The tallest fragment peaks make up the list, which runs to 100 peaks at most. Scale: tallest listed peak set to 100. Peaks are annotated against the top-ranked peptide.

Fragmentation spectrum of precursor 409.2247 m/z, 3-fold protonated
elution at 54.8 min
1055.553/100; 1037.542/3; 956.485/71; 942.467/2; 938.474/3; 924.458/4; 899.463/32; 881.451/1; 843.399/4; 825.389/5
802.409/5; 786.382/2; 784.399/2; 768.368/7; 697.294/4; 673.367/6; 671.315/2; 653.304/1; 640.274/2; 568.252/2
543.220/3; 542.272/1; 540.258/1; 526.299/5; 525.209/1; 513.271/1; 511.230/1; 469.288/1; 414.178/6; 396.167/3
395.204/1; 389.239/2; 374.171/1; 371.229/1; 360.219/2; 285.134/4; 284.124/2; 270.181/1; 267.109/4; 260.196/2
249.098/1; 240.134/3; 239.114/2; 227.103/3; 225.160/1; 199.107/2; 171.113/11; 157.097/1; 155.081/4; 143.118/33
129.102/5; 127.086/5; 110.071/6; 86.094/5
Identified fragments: 110.071 -> immonium H, 127.086 -> int. GP-CO, 129.102 -> int. VG-CO, 143.118 -> a2, 155.081 -> int. GP, 157.097 -> int. VG, 171.113 -> b2, 199.107 -> int. PE-CO, 227.103 -> int. PE, 239.114 -> int. HE-CO, 249.098 -> int. HE-H2O, 260.196 -> y2, 267.109 -> int. HE, 270.181 -> b3, 284.124 -> int. GPE, 285.134 -> int. FH, 371.229 -> y3-H2O, 374.171 -> int. PEF, 389.239 -> y3, 395.204 -> int. HEK, 396.167 -> int. EFH-H2O, 414.178 -> int. EFH, 511.230 -> int. PEFH, 526.299 -> y4, 542.272 -> int. FHEK, 543.220 -> int. EFHE, 640.274 -> int. PEFHE, 673.367 -> y5, 768.368 -> int. PEFHEK, 784.399 -> y6-H2O, 802.409 -> y6, 881.451 -> y7-H2O, 899.463 -> y7, 938.474 -> y8-H2O, 956.485 -> y8, 1037.542 -> y9-H2O, 1055.553 -> y9
Best hit: GLVGPEFHEKL
Estimated confidence: almost certain
Other contenders: none
Modifications: none | Elemental formula: C57H88N14O16 | Share of listed intensity explained: 89% | Bonds covered: 8 of 10 | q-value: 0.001 | Protein: Plectin (PLEC, Q15149) | Protein positions: 3222-3232 | Measured neutral mass: 1224.652 Da

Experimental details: Sampled organism(s): Homo sapiens. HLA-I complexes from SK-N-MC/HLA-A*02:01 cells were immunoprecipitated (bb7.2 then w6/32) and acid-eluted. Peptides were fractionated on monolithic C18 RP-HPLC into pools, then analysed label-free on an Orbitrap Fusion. Sample conditions: run type: fraction series; strain: SK-N-MC expressing HLA-A*02:01; material: cells; health: Ewing sarcoma; treatment: untreated; extract: HLA class I peptides (bb7.2 immunoprecipitation); fraction: 2. Data were acquired on peptides that had not been treated with a protease. MS used: Orbitrap Fusion.